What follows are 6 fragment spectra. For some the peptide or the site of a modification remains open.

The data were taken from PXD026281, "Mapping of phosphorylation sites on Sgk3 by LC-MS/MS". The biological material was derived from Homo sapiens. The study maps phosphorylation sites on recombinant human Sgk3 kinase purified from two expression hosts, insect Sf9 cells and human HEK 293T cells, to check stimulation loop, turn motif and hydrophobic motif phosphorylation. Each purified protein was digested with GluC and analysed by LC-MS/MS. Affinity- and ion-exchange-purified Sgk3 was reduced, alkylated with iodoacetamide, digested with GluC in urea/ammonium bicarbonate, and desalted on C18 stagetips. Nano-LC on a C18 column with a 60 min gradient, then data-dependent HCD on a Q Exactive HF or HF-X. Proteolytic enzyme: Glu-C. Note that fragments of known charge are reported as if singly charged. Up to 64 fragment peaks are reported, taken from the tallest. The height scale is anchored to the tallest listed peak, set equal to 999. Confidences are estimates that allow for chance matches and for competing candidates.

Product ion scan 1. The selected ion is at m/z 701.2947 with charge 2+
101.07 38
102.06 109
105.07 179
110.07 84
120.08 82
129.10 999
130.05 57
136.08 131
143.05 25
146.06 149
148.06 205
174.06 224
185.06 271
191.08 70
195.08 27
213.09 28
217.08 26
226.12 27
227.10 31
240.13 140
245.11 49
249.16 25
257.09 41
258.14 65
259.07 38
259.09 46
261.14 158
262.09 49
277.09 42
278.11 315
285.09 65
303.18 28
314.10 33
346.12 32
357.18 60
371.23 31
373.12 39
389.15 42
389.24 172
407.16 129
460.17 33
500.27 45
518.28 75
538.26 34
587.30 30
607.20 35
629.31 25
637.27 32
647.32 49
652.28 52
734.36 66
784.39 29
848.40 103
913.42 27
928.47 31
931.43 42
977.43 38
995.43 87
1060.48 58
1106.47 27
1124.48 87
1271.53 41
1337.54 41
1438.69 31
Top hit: SW[Trp->Kynurenin]EM[Oxidation]NSEEKLE
Confidence: good, 90%
Alternatives: nothing close
Intensity explained: 36%
Neutral mass: 1400.575 Da
Peak identities: imm E = 102.06, y1-H2O = 130.05, y1 = 148.06, y2 = 261.14, b2 = 278.11, internal SEE = 346.12, y3-H2O = 371.23, b3-H2O = 389.15, y3 = 389.24, b3 = 407.16, y4-H2O = 500.27, y4 = 518.28, y5-H2O = 629.31, y5 = 647.32, y6 = 734.36, y7 = 848.40, y8-CH4SO = 931.43, y8-H2O = 977.43, y8 = 995.43, y9-CH4SO = 1060.48, y9-H2O = 1106.47, y9 = 1124.48

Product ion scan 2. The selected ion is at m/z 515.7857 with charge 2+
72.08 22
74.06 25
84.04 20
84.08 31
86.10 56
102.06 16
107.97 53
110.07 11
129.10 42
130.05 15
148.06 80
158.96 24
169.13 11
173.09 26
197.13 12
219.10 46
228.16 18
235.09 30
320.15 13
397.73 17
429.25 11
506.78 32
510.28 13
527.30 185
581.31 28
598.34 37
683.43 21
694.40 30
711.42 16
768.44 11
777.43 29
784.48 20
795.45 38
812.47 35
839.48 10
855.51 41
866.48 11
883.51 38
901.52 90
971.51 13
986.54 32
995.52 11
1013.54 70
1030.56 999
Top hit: RVRDALTAE
Confidence: firm, 99%
Alternatives: nothing close
Intensity explained: 78%
Neutral mass: 1029.557 Da
Peak identities: imm V = 72.08, imm T = 74.06, imm E-H2O = 84.04, imm L/I = 86.10, imm E = 102.06, y1-H2O = 130.05, y1 = 148.06, y2 = 219.10, y3 = 320.15, b7-H2O++ = 397.73, precursor-H2O++ = 506.78, b4-NH3 = 510.28, b4 = 527.30, b5-NH3 = 581.31, b5 = 598.34, a6 = 683.43, b6-NH3 = 694.40, b6 = 711.42, a7 = 784.48, b7-NH3 = 795.45, b7 = 812.47, a8 = 855.51, b8-NH3 = 866.48, b8 = 883.51, precursor = 1030.56

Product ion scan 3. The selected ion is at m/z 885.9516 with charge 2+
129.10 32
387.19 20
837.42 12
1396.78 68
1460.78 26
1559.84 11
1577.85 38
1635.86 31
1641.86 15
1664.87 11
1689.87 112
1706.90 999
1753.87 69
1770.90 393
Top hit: NM[Oxidation]ALGKFRAALRDYE
Confidence: tentative, 60%
Alternatives: nothing close
Neutral mass: 1769.889 Da
Peak identities: y7 = 837.42, b13-CH4SO = 1396.78, b13 = 1460.78, b14-CH4SO = 1559.84, precursor = 1770.90

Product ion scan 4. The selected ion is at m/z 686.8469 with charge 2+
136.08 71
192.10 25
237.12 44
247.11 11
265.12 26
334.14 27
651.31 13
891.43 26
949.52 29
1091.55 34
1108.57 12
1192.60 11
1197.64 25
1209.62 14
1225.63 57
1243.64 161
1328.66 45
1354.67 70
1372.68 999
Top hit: YTSITRARFEE
Confidence: firm, 99%
Alternatives: nothing close
Intensity explained: 82%
Neutral mass: 1371.679 Da
Peak identities: imm Y = 136.08, a2 = 237.12, b2-H2O = 247.11, b2 = 265.12, b3-H2O = 334.14, y5 = 651.31, y7-NH3 = 891.43, b8 = 949.52, y9-NH3 = 1091.55, y9 = 1108.57, y10-NH3 = 1192.60, a10 = 1197.64, y10 = 1209.62, b10 = 1225.63, precursor = 1372.68

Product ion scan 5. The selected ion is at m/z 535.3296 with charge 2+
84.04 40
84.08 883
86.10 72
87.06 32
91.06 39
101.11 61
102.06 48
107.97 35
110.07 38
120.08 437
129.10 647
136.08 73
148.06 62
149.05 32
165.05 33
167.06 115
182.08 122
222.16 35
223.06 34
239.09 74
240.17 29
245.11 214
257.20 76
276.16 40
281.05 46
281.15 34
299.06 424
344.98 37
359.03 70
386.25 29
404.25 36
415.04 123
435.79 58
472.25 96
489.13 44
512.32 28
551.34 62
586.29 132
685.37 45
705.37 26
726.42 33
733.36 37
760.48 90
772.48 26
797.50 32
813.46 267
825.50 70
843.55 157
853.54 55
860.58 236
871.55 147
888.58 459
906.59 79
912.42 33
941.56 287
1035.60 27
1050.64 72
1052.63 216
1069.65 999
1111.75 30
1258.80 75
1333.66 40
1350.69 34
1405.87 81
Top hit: KKKRFTVY
Confidence: firm, 99%
Alternatives: nothing close
Intensity explained: 52%
Neutral mass: 1068.645 Da
Peak identities: imm K-NH3 = 84.08, a1 = 101.11, imm F = 120.08, imm Y = 136.08, y1 = 182.08, b2-NH3 = 240.17, b2 = 257.20, y2 = 281.15, b6-H2O++ = 386.25, b7-H2O++ = 435.79, y5 = 685.37, b6-NH3 = 772.48, y6 = 813.46, a7 = 860.58, b7-NH3 = 871.55, b7 = 888.58, y7 = 941.56, precursor = 1069.65

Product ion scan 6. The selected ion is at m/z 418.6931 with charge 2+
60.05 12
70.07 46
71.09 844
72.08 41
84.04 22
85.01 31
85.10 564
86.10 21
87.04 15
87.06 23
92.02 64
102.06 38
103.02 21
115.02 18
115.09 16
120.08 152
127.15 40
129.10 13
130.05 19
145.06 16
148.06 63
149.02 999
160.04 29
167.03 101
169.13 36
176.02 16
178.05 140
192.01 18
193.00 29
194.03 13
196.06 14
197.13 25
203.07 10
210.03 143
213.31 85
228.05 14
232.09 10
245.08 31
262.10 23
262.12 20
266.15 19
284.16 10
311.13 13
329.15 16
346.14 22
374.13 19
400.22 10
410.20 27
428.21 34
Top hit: SGSPVFNE
Confidence: good, 90%
Alternatives: nothing close
Intensity explained: 15%
Neutral mass: 835.372 Da
Peak identities: a1 = 60.05, imm P = 70.07, imm V = 72.08, imm E-H2O = 84.04, imm N = 87.06, imm E = 102.06, imm F = 120.08, y1-H2O = 130.05, b2 = 145.06, y1 = 148.06, b3 = 232.09, y2-NH3 = 245.08, y2 = 262.10, b4-H2O = 311.13, b4 = 329.15, a5 = 400.22, b5-H2O = 410.20, b5 = 428.21